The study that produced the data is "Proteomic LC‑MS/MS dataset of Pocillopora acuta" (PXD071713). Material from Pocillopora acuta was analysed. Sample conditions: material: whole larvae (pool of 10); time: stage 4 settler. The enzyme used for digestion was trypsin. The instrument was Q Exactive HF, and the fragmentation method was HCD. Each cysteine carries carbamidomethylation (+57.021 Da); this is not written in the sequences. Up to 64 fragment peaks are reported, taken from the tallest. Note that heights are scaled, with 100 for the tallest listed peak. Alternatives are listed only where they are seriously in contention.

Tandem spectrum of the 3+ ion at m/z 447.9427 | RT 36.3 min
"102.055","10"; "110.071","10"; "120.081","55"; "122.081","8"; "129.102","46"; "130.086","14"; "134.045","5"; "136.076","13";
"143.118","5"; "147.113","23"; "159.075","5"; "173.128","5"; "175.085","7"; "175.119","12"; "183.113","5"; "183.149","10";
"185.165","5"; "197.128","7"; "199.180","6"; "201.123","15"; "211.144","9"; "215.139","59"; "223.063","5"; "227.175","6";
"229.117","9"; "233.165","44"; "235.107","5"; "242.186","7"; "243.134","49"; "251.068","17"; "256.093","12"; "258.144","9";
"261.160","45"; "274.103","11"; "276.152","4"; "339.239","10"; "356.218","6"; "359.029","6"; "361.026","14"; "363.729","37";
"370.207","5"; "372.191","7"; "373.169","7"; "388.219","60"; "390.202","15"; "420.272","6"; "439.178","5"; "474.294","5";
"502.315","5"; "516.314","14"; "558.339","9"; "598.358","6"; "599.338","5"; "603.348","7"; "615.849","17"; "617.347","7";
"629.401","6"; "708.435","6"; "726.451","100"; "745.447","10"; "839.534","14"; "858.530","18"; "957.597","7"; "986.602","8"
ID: IEIFIPLKPGSK - secure
Modified residues: none
Molecular formula: C65H108N14O16
Theoretical neutral mass: 1340.8068 Da
Mass error: -0.4 ppm
Matched intensity: 69%
Backbone bonds with an ion: 8 of 11
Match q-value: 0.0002
Order not fixed by the main ion series: I1-E2, P9-S11
Peaks accounted for:
"102.055","10" Imm-E; "110.071","10" n/a; "120.081","55" Imm-F; "122.081","8" n/a; "129.102","46" y1-H2O; "130.086","14" y1-NH3; "134.045","5" n/a; "136.076","13" n/a;
"143.118","5" n/a; "147.113","23" y1; "159.075","5" n/a; "173.128","5" n/a; "175.085","7" n/a; "175.119","12" n/a; "183.113","5" n/a; "183.149","10" int(IP-CO);
"185.165","5" n/a; "197.128","7" n/a; "199.180","6" n/a; "201.123","15" n/a; "211.144","9" int(IP); "215.139","59" a2; "223.063","5" n/a; "227.175","6" n/a;
"229.117","9" n/a; "233.165","44" int(IF-CO); "235.107","5" n/a; "242.186","7" int(LK); "243.134","49" b2; "251.068","17" n/a; "256.093","12" n/a; "258.144","9" n/a;
"261.160","45" int(IF); "274.103","11" n/a; "276.152","4" n/a; "339.239","10" int(PLK); "356.218","6" b3; "359.029","6" n/a; "361.026","14" n/a; "363.729","37" y7++;
"370.207","5" y4-H2O; "372.191","7" int(EIF-H2O); "373.169","7" n/a; "388.219","60" y4; "390.202","15" int(EIF); "420.272","6" y8++; "439.178","5" n/a; "474.294","5" n/a;
"502.315","5" n/a; "516.314","14" y5; "558.339","9" n/a; "598.358","6" b11++; "599.338","5" n/a; "603.348","7" n/a; "615.849","17" n/a; "617.347","7" n/a;
"629.401","6" y6; "708.435","6" y7-H2O; "726.451","100" y7; "745.447","10" n/a; "839.534","14" y8; "858.530","18" n/a; "957.597","7" n/a; "986.602","8" y9